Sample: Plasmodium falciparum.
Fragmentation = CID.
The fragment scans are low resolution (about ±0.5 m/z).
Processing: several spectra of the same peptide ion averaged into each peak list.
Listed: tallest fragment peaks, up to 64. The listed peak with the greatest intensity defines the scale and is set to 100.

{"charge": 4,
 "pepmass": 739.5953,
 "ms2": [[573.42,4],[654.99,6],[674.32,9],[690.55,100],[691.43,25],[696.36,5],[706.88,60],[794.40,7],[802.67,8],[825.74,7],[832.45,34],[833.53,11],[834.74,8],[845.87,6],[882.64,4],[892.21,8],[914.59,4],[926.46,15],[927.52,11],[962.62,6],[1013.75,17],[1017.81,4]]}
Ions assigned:
  832.45 y7
  1017.81 y17^2+
  802.67 y20^3+
  794.40 b6
  573.42 y5-NH3
  696.36 b6-H3PO4
  892.21 b15-H3PO4^2+
  1013.75 b17-H3PO4^2+
  833.53 y7 M+1
Putative peptide: NRIS[Phospho]NEQNNKFNLNNNELEADEKK
Match confidence: strong, 90%
Molecular formula: C118H192N39O48P
Calculated mass: 2954.3520 Da
Matched intensity: 27%
Order taken from the database: N1-S4, N5-E6, N8-E17, L18-K24